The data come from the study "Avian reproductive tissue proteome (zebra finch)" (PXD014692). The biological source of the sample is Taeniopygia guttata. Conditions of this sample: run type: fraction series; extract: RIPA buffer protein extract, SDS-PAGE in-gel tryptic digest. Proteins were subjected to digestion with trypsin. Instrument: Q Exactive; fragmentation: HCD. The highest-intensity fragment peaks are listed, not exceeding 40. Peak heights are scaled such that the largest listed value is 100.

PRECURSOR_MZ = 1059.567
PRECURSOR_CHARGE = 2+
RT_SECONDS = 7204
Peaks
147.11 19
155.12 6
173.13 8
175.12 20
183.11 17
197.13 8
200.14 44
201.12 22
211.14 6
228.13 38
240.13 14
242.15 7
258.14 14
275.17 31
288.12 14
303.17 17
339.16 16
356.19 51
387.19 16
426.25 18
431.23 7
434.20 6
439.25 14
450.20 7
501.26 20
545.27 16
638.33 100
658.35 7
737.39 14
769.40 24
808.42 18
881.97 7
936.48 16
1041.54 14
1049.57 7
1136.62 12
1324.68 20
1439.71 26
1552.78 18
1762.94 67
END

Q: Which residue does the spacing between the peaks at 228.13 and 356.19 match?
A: The step is 128.06; glutamine (Q) has residue mass 128.06 and matches it.

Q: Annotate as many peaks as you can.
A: 147.11 y1, 426.25 y4, 638.33 y6, 737.39 y7, 808.42 y8, 936.48 y9, 1049.57 y10, 1136.62 y11, 1324.68 y13, 1439.71 y14, 1552.78 y15, 1762.94 y17, 881.97 y17++, 228.13 b2, 356.19 b3, 201.12 y2-NH3, 339.16 b3-NH3, 200.14 a2, 197.13 internal VP, 211.14 internal PI, 242.15 internal LQ, 439.25 internal PILD

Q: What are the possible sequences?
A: NLQPILDSTSIQAVPDHAAK, probability 99%